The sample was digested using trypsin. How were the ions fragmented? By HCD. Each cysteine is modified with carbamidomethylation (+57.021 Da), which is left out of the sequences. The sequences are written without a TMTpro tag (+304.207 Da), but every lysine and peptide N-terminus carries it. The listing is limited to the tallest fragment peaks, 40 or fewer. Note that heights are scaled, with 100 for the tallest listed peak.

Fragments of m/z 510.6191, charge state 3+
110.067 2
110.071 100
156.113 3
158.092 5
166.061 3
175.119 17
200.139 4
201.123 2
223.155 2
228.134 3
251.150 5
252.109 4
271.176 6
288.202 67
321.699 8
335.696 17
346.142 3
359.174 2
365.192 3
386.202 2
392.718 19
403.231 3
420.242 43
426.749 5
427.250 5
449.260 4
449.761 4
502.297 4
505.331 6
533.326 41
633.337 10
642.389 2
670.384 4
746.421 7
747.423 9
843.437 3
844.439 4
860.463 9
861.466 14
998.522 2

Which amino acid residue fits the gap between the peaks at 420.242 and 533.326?
The distance between the peaks is 113.084, which fits the residue mass of leucine or isoleucine (L/I), 113.084.

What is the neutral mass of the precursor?
The expression (m/z − 1.00728) × 3 evaluates to 1528.835 Da.

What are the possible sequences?
1) DLHNLMVDLR (confident)

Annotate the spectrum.
110.071 is Imm-H; 288.202 is y2; 420.242 is b1; 533.326 is b2; 392.718 is b4++; 175.119 is y1; 335.696 is b3++; 633.337 is y5; 860.463 is y7; 746.421 is y6; 505.331 is a2; 271.176 is y2-NH3; 251.150 is internal LH; 158.092 is y1-NH3; 502.297 is y4; 449.761 is b5++ isotope; 200.139 is internal NL-CO; 449.260 is b5++; 252.109 is internal HN; 670.384 is b3; 365.192 is internal LHN; 843.437 is y7-NH3; 346.142 is internal MVD; 228.134 is internal NL; 403.231 is y3; 386.202 is y3-NH3; 223.155 is internal LH-CO; 359.174 is internal NLM; 642.389 is a3

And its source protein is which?
Mitochondrial potassium channel (CCDC51, Q96ER9), residues 261 to 270.

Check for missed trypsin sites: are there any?
No site was missed.

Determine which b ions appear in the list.
b1, b2, b3, b4 and b5.

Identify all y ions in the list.
y1, y2, y3, y4, y5, y6 and y7.